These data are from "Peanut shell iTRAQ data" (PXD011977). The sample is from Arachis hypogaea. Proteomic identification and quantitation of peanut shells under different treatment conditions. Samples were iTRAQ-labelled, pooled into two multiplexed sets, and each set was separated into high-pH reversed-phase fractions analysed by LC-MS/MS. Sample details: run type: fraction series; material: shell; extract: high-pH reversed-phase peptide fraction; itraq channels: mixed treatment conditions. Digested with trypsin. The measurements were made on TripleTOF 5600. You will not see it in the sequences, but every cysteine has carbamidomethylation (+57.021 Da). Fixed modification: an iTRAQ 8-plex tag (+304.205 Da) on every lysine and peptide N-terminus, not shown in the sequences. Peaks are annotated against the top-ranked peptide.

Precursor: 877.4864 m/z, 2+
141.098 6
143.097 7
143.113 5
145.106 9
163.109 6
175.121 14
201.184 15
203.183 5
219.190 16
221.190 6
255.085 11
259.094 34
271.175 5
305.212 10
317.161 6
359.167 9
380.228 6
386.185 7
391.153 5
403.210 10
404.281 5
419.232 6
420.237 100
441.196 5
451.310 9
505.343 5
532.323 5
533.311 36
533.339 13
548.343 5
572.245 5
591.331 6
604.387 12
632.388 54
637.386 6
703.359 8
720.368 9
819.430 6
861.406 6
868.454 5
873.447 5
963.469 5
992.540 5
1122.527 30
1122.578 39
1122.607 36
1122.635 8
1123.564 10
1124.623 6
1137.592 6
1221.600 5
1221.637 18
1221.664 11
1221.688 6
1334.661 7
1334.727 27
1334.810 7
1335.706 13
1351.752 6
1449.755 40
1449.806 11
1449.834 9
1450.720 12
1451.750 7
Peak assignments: 175.121 y1 +R; 403.210 y3 +PM; 1122.578 y9; 1221.637 y10 +V; 1334.727 y11 +I; 420.237 b1 +D; 632.388 b3 +IV; 1351.752 b9; 386.185 y3-NH3; 604.387 a3; 359.167 internal PFN; 720.368 internal PFNFLT; 305.212 intact tag
Peptide candidates:
- DIVPFNFLTPMR	90%
Mods: only the fixed ones
Theoretical neutral mass: 1752.9540 Da
Precursor error: +2.4 ppm
Bond coverage: 5 of 11
Organism: Arachis hypogaea
Precursor neutral mass: 1752.958 Da
Residues whose order the peaks leave open: P4-T9, P10-M11